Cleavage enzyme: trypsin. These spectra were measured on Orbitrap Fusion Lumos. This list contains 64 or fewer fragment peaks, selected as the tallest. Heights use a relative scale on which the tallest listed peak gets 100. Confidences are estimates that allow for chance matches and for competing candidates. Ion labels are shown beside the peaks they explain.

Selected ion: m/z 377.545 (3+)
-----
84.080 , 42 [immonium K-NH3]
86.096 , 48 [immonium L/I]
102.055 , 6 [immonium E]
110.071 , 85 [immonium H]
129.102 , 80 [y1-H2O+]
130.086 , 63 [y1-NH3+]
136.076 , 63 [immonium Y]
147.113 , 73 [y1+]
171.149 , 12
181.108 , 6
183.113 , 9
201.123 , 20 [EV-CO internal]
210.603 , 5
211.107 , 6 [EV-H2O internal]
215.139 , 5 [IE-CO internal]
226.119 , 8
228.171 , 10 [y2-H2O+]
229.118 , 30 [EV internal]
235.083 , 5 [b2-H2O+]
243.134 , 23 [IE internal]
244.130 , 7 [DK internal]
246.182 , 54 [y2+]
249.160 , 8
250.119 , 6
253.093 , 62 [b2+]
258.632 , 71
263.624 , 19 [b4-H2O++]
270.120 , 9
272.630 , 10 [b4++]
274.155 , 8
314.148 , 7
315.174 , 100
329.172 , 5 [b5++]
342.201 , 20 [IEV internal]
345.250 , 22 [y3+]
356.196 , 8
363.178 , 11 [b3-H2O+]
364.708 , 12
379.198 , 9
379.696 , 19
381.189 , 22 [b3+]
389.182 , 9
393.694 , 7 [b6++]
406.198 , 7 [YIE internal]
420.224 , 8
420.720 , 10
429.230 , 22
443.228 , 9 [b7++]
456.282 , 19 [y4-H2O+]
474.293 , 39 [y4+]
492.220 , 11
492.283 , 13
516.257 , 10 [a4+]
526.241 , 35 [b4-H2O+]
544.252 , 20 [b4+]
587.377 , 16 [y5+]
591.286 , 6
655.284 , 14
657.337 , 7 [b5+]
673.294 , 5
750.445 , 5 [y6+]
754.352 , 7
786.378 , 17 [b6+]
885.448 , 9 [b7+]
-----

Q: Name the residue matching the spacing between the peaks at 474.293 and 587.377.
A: Gap of 113.084 observed, consistent with residue mass 113.084 for leucine or isoleucine (L/I).

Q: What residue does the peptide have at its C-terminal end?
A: That is lysine (K).

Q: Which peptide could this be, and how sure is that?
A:
1. HDKYIEVVK - 0.99

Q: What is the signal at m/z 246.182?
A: m/z 246.182 is y2+: the last 2 residues (VK), charge 1+.

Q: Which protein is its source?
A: Glutamine--fructose-6-phosphate aminotransferase [isomerizing] (glmS, A0A1P8JKJ2), residues 434 to 442.

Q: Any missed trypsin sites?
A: Total missed: 1 (after K3).